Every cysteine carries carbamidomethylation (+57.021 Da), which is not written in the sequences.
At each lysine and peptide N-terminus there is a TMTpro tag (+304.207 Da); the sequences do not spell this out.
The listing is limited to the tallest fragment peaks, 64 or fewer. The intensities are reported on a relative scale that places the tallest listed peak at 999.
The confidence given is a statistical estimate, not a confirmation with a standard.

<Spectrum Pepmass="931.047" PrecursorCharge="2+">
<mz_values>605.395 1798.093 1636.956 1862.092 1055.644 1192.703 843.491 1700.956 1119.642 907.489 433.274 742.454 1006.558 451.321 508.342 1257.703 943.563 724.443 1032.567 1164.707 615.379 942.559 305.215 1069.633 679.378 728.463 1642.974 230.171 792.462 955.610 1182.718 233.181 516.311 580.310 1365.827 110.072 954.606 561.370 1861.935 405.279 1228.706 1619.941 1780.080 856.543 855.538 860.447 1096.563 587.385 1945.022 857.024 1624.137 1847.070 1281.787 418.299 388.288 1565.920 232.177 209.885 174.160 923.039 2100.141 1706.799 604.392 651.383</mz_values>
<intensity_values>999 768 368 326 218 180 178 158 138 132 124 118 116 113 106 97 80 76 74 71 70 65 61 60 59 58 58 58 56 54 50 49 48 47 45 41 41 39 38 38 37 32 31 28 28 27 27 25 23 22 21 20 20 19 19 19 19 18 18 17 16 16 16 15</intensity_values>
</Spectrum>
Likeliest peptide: QM[Oxidation]VIDVLHPGK
ID confidence: almost certain
Elemental formula: C71[13C]14H143N17[15N]4O22S; Calculated monoisotopic mass: 1860.0788 Da; Cleavages seen: 10 of 10; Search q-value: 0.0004; Taxon: Python bivittatus; Precursor neutral mass: 1860.079 Da
Peak identities: 605.395 y3 | 1055.644 b7-CH4SO | 1192.703 b8-CH4SO | 843.491 b5-CH4SO | 1119.642 b7 | 907.489 b5 | 433.274 b1 | 742.454 y4 | 1006.558 b6 | 451.321 y1 | 508.342 y2 | 724.443 y4-H2O | 1164.707 y8-H2O | 615.379 b3-CH4SO | 942.559 b6-CH4SO | 305.215 intact tag | 1069.633 y7 | 679.378 b3 | 728.463 b4-CH4SO | 792.462 b4 | 1182.718 y8 | 516.311 b2-CH4SO | 580.310 b2 | 110.072 imm. H | 954.606 y6 | 405.279 a1 | 856.543 y5 iso1 | 855.538 y5 | 587.385 y3-H2O | 1281.787 y9 | 651.383 a3

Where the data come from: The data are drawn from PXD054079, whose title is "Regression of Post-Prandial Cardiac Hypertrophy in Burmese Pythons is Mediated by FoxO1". Species: Python bivittatus. The proteins were cleaved with trypsin. Acquisition instrument: Q Exactive HF-X. Where isotope peaks gave a fragment's charge, it was converted to its singly charged m/z.